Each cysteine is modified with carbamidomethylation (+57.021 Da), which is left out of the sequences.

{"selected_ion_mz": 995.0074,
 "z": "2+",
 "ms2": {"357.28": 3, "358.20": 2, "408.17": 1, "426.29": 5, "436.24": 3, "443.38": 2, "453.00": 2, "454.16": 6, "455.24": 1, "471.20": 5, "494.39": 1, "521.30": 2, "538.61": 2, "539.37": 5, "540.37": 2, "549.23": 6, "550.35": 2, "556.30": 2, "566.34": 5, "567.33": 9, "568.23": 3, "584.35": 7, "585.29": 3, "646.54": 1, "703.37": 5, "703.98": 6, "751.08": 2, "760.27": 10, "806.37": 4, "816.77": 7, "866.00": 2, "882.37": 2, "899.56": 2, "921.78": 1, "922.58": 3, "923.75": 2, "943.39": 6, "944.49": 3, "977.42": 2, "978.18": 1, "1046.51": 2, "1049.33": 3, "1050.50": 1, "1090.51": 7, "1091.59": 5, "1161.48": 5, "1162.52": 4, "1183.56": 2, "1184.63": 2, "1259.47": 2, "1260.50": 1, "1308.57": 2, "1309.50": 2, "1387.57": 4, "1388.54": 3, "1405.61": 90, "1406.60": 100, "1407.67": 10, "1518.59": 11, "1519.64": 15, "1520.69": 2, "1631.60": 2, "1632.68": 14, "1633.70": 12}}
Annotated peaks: 357.28 y3, 806.37 y7, 943.39 y8, 1090.51 y9, 1161.48 y10, 1308.57 y11, 1405.61 y12, 703.37 y12++, 1518.59 y13, 760.27 y13++, 584.35 b6, 1046.51 b10, 1183.56 b11, 1632.68 b15, 1387.57 y12-H2O, 454.16 b5-NH3, 566.34 b6-H2O, 567.33 b6-NH3, 455.24 b5-NH3 isotope, 568.23 b6-NH3 isotope, 585.29 b6 isotope, 944.49 y8 isotope, 1091.59 y9 isotope, 1162.52 y10 isotope, 1309.50 y11 isotope, 1633.70 b15 isotope
Proposed sequence: GSNVLLPFAFHCTGMPIK
Reliability: 99%
Modifications: only the fixed ones
Formula: C91H141N23O23S2
Matched intensity: 51%
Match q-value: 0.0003
Observed mass: 1988.000 Da
Stretches of unproven order: G1-L5, C12-M15, P16-K18

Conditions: The analysed material came from Oryza sativa. Sample details: material: undifferentiated cultured cells; extract: tryptic digest. enzyme=trypsin. Mass spectrometer used: LTQ Orbitrap. MS2 resolution: low (0.5 m/z tolerance).